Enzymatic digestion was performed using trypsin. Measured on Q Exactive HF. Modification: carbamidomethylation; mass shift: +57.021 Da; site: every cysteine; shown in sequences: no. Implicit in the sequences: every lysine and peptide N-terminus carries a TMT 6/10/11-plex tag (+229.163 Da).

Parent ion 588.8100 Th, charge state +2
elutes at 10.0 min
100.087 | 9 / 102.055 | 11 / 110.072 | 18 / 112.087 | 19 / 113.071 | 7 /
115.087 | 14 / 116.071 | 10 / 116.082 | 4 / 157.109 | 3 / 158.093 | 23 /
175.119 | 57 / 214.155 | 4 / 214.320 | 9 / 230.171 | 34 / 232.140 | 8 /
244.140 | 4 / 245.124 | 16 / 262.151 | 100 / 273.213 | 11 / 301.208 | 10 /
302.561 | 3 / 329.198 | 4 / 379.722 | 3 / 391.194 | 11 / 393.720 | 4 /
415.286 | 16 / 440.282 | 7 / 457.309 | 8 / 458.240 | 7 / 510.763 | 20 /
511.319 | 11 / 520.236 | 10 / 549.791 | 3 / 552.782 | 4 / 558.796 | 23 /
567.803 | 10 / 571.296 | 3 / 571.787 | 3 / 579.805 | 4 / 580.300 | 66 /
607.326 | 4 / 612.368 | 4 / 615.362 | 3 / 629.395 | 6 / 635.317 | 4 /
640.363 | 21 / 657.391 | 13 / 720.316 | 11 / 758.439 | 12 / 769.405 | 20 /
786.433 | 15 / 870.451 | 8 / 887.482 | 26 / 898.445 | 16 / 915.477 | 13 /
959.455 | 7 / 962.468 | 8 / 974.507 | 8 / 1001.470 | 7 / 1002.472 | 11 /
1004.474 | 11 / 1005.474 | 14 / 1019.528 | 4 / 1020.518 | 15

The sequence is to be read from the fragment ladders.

The precursor's neutral mass is 1175.605 Da, given m/z 588.8100 and charge 2+.

y series from the C-terminal end, starting value H2O + H+ (19.018):
y1 175.119: +156.101 = R
y2 262.151: +87.032 = S
y3 391.194: +129.043 = E
y4 520.236: +129.042 = E
y6 720.316: +200.080 = a gap, perhaps A + E
From the last y ion to the intact peptide (MH+): 456.30 = a gap, perhaps A + R, or L/I + N, or Q + V, after taking off the terminal +229.16

Here is the b series, read from the N-terminus and starting from a proton (1.007):
b1 301.208: +300.201 = A with the terminal +229.16
b2 457.309: +156.101 = R
b4 657.391: +200.082 = a gap, perhaps A + E
b5 786.433: +129.042 = E
b6 915.477: +129.044 = E
From the final b ion to the whole peptide (MH+ minus water): 243.13 = a gap, perhaps R + S

Sequence with mass gaps: AR[gap 200.082]EESR.

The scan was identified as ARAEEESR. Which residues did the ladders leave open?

AE accounts for the 200.082 gap (calc. 200.080).
Calculated mass 1175.610 Da; observed 1175.605 Da.

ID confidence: very likely, 90%
Assigned peaks: 175.119 is y1, 262.151 is y2, 391.194 is y3, 520.236 is y4, 720.316 is y6, 301.208 is b1, 457.309 is b2, 657.391 is b4, 329.198 is b4(2+), 786.433 is b5, 393.720 is b5(2+), 915.477 is b6, 458.240 is b6(2+), 157.109 is y1-18, 158.093 is y1-17, 244.140 is y2-18, 245.124 is y2-17, 440.282 is b2-17, 511.319 is b3-17, 640.363 is b4-17, 769.405 is b5-17, 898.445 is b6-17, 273.213 is a1, 629.395 is a4, 758.439 is a5, 887.482 is a6, 579.805 is precursor-18(2+), 580.300 is precursor-17(2+), 102.055 is Imm-E, 112.087 is Imm-R-17, 230.171 is tag ion